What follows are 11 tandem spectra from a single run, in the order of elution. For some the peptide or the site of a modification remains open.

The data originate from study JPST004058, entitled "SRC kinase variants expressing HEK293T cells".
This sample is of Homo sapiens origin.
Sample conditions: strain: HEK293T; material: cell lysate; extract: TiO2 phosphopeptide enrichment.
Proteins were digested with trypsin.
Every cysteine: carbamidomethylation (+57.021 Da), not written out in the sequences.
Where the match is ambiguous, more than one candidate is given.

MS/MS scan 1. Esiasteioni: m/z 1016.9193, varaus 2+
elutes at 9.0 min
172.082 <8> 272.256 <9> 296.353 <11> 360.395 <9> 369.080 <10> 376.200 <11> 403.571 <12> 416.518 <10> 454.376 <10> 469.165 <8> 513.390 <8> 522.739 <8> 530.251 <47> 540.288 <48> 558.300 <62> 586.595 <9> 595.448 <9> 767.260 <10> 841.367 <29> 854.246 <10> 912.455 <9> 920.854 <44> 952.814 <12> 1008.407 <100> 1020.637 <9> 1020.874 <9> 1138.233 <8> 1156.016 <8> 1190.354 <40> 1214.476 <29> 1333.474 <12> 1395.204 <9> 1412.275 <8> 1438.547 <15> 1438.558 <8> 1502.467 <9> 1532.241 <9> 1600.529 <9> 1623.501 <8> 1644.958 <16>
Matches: {"RAQTTNS[+79.9663]NSSSSSDVSTHS": "very weak", "RAQTTNSNS[+79.9663]SSSSDVSTHS": "very weak", "RAQTT[+79.9663]NSNSSSSSDVSTHS": "very weak"}
Measured neutral mass: 2031.824 Da
Peak assignments for the leading candidate: 1008.407 prec-NH3++; 558.300 b5; 540.288 b5-H2O; 530.251 y5; 1214.476 b11; 369.080 int(S[+79.9663]NS)

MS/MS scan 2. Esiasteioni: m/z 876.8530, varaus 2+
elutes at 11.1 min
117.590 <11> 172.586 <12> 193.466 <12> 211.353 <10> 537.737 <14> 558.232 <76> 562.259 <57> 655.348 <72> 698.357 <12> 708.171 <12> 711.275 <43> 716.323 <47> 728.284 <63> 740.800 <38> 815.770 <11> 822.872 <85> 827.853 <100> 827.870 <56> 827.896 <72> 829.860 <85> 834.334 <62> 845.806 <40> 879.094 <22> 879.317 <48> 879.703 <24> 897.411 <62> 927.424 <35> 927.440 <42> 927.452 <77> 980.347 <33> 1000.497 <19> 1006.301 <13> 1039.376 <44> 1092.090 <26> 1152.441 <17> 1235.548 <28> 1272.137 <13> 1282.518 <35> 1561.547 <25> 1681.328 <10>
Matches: {"S[+79.9663]GEQAEGSPGGPGDSQGR": "weak", "SGEQAEGS[+79.9663]PGGPGDSQGR": "very weak"}
Measured neutral mass: 1751.691 Da
Peak assignments for the leading candidate: 827.853 prec-H3PO4++; 728.284 b8-H3PO4; 562.259 y5; 716.323 y7; 927.424 y10; 980.347 b10; 1561.547 b17-NH3

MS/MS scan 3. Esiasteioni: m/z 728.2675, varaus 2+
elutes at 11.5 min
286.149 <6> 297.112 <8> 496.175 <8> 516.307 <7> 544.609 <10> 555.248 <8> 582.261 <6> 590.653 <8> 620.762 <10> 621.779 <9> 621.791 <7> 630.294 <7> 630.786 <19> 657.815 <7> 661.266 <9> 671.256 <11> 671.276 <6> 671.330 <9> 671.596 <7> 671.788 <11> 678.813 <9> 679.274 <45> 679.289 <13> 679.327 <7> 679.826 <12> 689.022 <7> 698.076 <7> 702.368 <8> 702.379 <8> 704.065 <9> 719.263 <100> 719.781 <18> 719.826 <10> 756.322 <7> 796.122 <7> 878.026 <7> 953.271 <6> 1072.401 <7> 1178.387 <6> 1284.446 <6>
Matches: {"ERS[+79.9663]SSASS[+79.9663]PEMK": "very weak", "ERSS[+79.9663]SASS[+79.9663]PEMK": "very weak", "ERSSS[+79.9663]ASS[+79.9663]PEMK": "very weak", "ERSSSAS[+79.9663]S[+79.9663]PEMK": "very weak"}
Measured neutral mass: 1454.520 Da
Peak assignments for the leading candidate: 719.263 prec-H2O++; 679.274 prec-H3PO4++; 671.256 y5; 1072.401 y10-H3PO4; 286.149 b2; 1178.387 b10

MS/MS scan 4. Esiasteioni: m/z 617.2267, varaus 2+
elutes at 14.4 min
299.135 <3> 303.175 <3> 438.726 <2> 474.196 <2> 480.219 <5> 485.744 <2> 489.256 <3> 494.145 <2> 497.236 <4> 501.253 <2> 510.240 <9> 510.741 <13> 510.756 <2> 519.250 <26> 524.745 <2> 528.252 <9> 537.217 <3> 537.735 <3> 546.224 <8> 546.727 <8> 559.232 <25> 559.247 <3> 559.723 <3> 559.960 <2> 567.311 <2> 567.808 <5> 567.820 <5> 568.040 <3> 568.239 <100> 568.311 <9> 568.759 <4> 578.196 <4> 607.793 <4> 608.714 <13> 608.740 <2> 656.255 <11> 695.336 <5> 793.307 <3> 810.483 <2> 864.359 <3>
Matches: {"STT[+79.9663]AHS[+79.9663]WQR": "weak", "S[+79.9663]TTAHS[+79.9663]WQR": "weak", "ST[+79.9663]TAHS[+79.9663]WQR": "very weak"}
Taxon: Homo sapiens
Measured neutral mass: 1232.439 Da
Peak assignments for the leading candidate: 568.239 prec-H3PO4++; 608.714 prec-NH3++; 656.255 y4; 480.219 b5-H3PO4; 695.336 y5-H3PO4; 578.196 b5; 864.359 y6; 793.307 y5; 489.256 y3; 303.175 y2; 474.196 y7-H3PO4++

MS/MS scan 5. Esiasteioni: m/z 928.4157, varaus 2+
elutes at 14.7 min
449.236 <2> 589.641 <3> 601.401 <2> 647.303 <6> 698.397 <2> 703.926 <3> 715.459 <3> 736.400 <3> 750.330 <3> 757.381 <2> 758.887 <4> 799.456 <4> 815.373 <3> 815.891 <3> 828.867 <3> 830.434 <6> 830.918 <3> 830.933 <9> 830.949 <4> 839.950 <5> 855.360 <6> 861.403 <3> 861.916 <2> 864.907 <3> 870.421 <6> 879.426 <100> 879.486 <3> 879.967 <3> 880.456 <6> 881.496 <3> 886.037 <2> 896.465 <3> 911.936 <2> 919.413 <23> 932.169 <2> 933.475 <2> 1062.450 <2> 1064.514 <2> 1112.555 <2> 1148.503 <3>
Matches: {"LS[+79.9663]SLRASTSKS[+79.9663]ESSQK": "very weak", "LSS[+79.9663]LRASTSKS[+79.9663]ESSQK": "very weak", "LS[+79.9663]SLRASTS[+79.9663]KSESSQK": "very weak", "LSS[+79.9663]LRASTS[+79.9663]KSESSQK": "very weak"}
Measured neutral mass: 1854.817 Da
Peak assignments for the leading candidate: 879.426 prec-H3PO4++; 919.413 prec-H2O++; 855.360 b15++; 647.303 y6-H3PO4; 1148.503 y10; 449.236 y4

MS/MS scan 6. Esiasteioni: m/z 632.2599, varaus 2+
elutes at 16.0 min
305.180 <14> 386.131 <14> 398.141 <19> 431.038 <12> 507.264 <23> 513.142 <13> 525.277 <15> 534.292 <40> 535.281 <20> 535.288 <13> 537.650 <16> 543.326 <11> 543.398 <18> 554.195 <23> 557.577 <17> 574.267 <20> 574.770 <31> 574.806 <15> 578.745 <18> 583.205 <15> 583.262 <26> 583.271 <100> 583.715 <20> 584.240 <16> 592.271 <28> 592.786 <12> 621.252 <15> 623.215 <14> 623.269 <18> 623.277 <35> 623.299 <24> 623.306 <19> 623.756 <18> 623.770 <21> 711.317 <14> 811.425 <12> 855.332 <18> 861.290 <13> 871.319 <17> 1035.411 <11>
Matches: {"TRS[+79.9663]ES[+79.9663]PASLR": "very weak", "T[+79.9663]RSES[+79.9663]PASLR": "very weak"}
Measured neutral mass: 1262.505 Da
Peak assignments for the leading candidate: 583.271 prec-H3PO4++; 554.195 b4; 623.756 prec-NH3++; 623.215 b5-H3PO4; 543.326 y5

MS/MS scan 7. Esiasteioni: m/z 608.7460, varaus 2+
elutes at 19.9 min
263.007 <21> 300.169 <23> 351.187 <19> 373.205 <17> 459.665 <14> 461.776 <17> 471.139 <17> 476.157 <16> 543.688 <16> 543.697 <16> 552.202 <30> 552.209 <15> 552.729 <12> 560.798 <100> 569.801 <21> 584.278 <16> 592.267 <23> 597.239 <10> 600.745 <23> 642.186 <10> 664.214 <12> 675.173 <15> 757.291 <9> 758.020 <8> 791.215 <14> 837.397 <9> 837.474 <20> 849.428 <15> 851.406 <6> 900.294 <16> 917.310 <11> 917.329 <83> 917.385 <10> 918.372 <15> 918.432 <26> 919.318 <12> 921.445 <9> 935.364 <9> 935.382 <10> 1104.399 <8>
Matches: {"LWCTY[+79.9663]HEK": "strong"}
Mass error: -0.8 ppm
Taxon: Homo sapiens
Measured neutral mass: 1215.477 Da
Peak assignments: 917.329 y6; 552.202 y7++; 300.169 b2; 900.294 y6-NH3; 543.688 y7-NH3++; 757.291 y5

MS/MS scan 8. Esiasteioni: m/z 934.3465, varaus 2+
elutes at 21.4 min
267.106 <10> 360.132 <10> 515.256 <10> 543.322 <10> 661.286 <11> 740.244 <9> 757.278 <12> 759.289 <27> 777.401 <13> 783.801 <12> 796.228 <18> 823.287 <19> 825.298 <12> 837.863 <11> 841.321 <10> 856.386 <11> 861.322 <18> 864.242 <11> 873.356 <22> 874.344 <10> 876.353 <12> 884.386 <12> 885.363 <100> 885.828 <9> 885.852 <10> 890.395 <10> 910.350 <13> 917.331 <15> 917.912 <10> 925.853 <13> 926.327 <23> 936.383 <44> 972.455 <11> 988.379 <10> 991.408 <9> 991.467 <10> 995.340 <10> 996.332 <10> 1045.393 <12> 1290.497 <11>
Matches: {"MGGGGAM[+15.9949]NMGDPYGS[+79.9663]GGQK": "weak", "MGGGGAM[+15.9949]NMGDPY[+79.9663]GSGGQK": "very weak"}
Measured neutral mass: 1866.678 Da
Peak assignments for the leading candidate: 885.363 prec-H3PO4++; 759.289 b9-CH4SO; 873.356 y8; 823.287 b9; 1045.393 y10; 1290.497 y12; 890.395 y9-H3PO4; 988.379 y9; 360.132 b5; 995.340 b11; 515.256 y6-H3PO4

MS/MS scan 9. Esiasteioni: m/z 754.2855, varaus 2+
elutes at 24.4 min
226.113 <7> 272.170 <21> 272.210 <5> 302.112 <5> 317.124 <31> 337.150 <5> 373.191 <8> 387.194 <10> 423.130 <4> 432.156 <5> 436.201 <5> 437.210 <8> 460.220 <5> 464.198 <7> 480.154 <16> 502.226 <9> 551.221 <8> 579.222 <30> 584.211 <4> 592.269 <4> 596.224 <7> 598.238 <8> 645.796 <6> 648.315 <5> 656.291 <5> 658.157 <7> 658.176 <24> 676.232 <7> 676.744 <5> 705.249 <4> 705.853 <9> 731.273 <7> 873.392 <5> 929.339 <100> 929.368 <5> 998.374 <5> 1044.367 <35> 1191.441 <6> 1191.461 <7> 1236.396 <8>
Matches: {"VGCFDPY[+79.9663]SDDPR": "very strong"}
Mass error: +5.2 ppm
Taxon: Homo sapiens
Measured neutral mass: 1506.556 Da
Peak assignments: 929.339 y7; 1044.367 y8; 317.124 b3; 579.222 b5; 658.176 int(PY[+79.9663]SDD); 272.170 y2; 480.154 int(GCFD); 387.194 y3; 502.226 y4; 1236.396 b10; 464.198 b4; 596.224 y9++; 676.232 y10++; 1191.441 y9; 436.201 a4; 423.130 int(CFD)

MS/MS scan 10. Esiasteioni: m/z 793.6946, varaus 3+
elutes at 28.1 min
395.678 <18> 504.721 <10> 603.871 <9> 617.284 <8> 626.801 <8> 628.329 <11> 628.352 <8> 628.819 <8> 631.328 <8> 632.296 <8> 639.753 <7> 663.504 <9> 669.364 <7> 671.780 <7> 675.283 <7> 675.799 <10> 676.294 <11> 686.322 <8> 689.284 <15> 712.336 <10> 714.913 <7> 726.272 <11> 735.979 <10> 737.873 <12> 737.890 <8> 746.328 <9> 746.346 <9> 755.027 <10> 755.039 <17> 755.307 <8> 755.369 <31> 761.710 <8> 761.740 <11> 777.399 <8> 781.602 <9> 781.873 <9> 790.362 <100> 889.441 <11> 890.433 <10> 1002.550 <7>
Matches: {"NDHLTSTTSS[+79.9663]PGVIVPESSENK": "very weak", "NDHLTSTTS[+79.9663]SPGVIVPESSENK": "very weak", "NDHLTS[+79.9663]TTSSPGVIVPESSENK": "very weak"}
Measured neutral mass: 2378.062 Da
Peak assignments for the leading candidate: 790.362 y7; 395.678 y7++; 689.284 b13++; 889.441 y8; 628.329 y12++; 746.346 y14-H2O++; 639.753 b12++; 675.283 y6-H2O

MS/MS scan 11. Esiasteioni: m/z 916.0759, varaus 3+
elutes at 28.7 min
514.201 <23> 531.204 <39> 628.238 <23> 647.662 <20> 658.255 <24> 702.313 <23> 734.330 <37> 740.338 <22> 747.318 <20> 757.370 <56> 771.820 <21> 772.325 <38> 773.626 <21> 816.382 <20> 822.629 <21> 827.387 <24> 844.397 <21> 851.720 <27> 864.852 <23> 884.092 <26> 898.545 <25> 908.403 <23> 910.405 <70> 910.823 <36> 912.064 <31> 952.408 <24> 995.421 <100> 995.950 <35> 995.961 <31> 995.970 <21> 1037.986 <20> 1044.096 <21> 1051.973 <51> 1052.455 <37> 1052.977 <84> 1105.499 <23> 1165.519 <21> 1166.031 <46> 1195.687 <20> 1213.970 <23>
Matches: {"ASEENLLSSSSVPSADRDSS[+79.9663]PTTNSK": "weak", "ASEENLLSSSSVPSADRDS[+79.9663]SPTTNSK": "very weak", "ASEENLLSSSSVPS[+79.9663]ADRDSSPTTNSK": "very weak", "ASEENLLSSSSVPSADRDSSPTTNS[+79.9663]K": "very weak"}
Measured neutral mass: 2745.206 Da
Peak assignments for the leading candidate: 995.421 y19++; 910.405 prec-NH3+++; 757.370 b7; 1051.973 y20++; 1166.031 y22++ isotope; 531.204 b5; 772.325 y14++ isotope; 827.387 b8-NH3; 1105.499 b11; 908.403 y17++; 740.338 b7-NH3; 771.820 y14++; 844.397 b8; 1165.519 y22++